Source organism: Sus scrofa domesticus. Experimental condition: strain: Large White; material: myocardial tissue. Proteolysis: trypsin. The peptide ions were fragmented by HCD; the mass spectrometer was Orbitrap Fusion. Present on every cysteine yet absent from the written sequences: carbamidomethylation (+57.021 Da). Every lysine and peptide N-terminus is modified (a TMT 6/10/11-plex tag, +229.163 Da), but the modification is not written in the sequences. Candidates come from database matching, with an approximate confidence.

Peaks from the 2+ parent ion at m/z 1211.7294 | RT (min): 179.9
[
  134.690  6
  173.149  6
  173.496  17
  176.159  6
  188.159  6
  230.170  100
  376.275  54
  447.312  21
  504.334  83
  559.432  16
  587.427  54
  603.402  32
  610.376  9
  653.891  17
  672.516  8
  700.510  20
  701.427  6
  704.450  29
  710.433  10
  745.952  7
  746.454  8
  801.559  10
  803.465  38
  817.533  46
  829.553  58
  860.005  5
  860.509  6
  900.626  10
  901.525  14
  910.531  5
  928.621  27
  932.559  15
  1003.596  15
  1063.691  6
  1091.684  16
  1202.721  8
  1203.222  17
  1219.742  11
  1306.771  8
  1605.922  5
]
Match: KLEVYQSIADLTVGAK (0.99)
Mods: only the fixed ones | Elemental formula: C102[13C]12H191N22[15N]3O31 | Calculated mass: 2421.4451 Da | Explained intensity: 92% | Bond coverage: 15 of 15 | Residues whose order the peaks leave open: none
Peak annotations:
  376.28 y1
  447.31 y2
  504.33 y3
  603.40 y4
  704.45 y5
  817.53 y6
  932.56 y7
  1003.60 y8
  587.43 b1
  700.51 b2
  829.55 b3
  928.62 b4
  1091.68 b5
  1219.74 b6
  1306.77 b7
  710.43 b8^2
  745.95 b9^2
  1605.92 b10
  803.47 b10^2
  860.01 b11^2
  910.53 b12^2
  701.43 b8-H2O^2
  901.53 b12-H2O^2
  559.43 a1
  672.52 a2
  801.56 a3
  900.63 a4
  1063.69 a5
  1202.72 precursor-H2O^2
  1203.22 precursor-NH3^2
  230.17 tag ion
  746.45 b9^2 13C
  860.51 b11^2 13C